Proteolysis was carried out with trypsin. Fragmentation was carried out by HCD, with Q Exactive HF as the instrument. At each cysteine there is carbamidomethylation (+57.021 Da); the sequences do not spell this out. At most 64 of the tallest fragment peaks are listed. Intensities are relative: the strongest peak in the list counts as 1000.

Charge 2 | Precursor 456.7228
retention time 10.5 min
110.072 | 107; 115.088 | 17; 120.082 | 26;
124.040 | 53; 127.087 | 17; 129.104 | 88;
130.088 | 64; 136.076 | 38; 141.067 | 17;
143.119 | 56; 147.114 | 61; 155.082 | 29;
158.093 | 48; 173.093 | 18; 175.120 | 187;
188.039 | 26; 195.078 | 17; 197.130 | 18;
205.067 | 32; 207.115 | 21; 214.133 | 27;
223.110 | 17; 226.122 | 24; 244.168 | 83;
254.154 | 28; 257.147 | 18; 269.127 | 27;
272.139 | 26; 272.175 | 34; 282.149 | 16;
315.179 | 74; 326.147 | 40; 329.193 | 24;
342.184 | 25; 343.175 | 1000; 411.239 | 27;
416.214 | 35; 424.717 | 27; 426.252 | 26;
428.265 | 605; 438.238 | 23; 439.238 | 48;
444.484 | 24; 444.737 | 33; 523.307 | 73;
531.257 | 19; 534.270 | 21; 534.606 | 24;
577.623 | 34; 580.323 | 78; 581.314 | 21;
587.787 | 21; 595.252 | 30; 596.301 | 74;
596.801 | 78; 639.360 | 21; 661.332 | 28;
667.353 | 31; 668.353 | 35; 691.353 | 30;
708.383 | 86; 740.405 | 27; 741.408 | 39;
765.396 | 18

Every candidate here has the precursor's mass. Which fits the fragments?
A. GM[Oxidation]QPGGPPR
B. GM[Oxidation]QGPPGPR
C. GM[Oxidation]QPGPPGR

GM[Oxidation]QGPPGPR, listed as B.

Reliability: 0.99
Peak identities:
  175.120 y1
  708.383 y7
  580.323 y6
  523.307 y5
  158.093 y1-NH3
  326.147 b4-CH4SO
  272.175 y2
  205.067 b2
  691.353 y7-NH3
  269.127 b3-CH4SO
  426.252 y4
  329.193 y3
  141.067 b2-CH4SO
  282.149 y6-NH3 2+